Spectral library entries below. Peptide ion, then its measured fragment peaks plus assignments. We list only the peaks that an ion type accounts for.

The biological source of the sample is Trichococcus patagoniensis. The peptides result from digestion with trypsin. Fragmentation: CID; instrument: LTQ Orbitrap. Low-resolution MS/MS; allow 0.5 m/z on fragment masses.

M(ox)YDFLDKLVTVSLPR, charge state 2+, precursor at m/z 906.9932
472.21 315 y4
571.29 578 y5
572.32 228 y5 13C
573.12 423 b4
694.41 999 y12^2+
1012.52 951 y9
1013.67 643 y9 13C
1127.46 863 y10
1141.52 398 b9
1502.75 242 y13
Posterior probability: 99%

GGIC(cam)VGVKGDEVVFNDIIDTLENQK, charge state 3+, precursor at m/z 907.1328
500.13 65 y4-H2O
518.18 114 y4
700.37 92 b14-H2O^2+
766.61 91 b15^2+
847.16 285 y7
871.39 314 b17-H2O^2+
880.55 337 b17^2+
960.48 201 y8
994.42 341 b19^2+
1045.37 184 b20^2+
1073.49 93 y9
1092.58 203 b21-H2O^2+
1101.66 333 b21^2+
1116.89 100 y20^2+
1165.70 999 b22^2+
Posterior probability: 99%

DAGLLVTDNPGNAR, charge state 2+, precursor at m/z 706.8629
243.79 66 b3
356.94 141 b4
470.02 473 b5
514.34 493 y5
541.23 71 a6
551.21 83 b6-H2O
568.94 747 b6
628.42 163 y6
670.20 323 b7
697.87 460 precursor-H2O^2+
743.32 415 y7
767.13 40 b8-H2O
785.10 159 b8
844.36 999 y8
899.05 426 b9
925.26 86 y9-H2O
943.41 875 y9
944.31 170 y9 13C
1053.36 39 b11
1056.41 531 y10
1057.47 135 y10 13C
1238.19 114 b13
Posterior probability: 99%